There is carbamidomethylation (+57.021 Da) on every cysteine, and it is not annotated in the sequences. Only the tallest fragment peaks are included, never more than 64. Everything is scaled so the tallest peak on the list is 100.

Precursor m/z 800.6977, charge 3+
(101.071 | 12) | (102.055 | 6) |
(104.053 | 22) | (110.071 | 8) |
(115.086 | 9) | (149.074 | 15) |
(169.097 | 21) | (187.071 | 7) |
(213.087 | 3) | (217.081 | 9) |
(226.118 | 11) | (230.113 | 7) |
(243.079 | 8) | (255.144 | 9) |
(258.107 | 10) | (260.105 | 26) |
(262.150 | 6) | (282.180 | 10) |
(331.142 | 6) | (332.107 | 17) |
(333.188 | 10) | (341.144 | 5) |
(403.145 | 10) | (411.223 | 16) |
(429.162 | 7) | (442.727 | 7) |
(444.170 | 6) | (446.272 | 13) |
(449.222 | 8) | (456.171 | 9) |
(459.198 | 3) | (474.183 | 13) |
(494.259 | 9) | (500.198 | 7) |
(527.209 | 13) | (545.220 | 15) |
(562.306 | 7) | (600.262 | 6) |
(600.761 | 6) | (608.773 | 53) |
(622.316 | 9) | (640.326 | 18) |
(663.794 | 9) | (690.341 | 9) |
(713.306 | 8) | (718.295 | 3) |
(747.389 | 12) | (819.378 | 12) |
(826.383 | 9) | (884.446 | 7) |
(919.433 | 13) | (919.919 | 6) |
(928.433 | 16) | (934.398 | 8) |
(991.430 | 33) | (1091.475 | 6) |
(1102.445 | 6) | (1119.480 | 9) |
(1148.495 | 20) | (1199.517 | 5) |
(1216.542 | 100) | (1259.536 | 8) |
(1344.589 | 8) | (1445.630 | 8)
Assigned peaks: 262.15 -> y2 +SR, 333.19 -> y3 +A, 446.27 -> y4 +I, 690.34 -> y6 +ED, 819.38 -> y7 +E, 934.40 -> y8 +D, 991.43 -> y9 +G, 1119.48 -> y10 +Q, 1216.54 -> y11 +P, 608.77 -> y11^2+, 1344.59 -> y12 +Q, 1445.63 -> y13 +T, 928.43 -> y17^2+, 217.08 -> b2 +TD, 332.11 -> b3 +D, 403.15 -> b4 +A, 474.18 -> b5 +A, 545.22 -> b6 +A, 713.31 -> b8 +PA, 826.38 -> b9 +L, 459.20 -> y8-NH3^2+, 1102.45 -> y10-NH3, 1199.52 -> y11-NH3, 600.26 -> y11-NH3^2+, 663.79 -> y12-H2O^2+, 919.43 -> y17-H2O^2+, 919.92 -> y17-NH3^2+, 456.17 -> b5-H2O, 527.21 -> b6-H2O, 169.10 -> internal AP, 187.07 -> internal DA, 226.12 -> internal QP, 230.11 -> internal TQ, 258.11 -> internal DAA, 282.18 -> internal PAL, 411.22 -> internal PALE, 640.33 -> internal PALETQ, 101.07 -> immonium Q, 102.06 -> immonium E, 600.76 -> y11-NH3^2+ isotope
Sequence: TDDAAAPALETQPQGDEEDIASR - confident, 99%
Theoretical neutral mass: 2399.0725 Da | Precursor mass error: -0.5 ppm | Intensity explained: 71% | From protein: SPARC-related modular calcium-binding protein 2 (SMOC2, Q9H3U7) | Position in protein: 170-192 | Protein's organism: Homo sapiens | Order not fixed by the main ion series: T1-D2, P7-A8, E18-D19, S22-R23

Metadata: Organism of origin: Homo sapiens. Sample conditions: fraction: 02. Proteins were subjected to digestion with trypsin. The peptide ions were fragmented by HCD.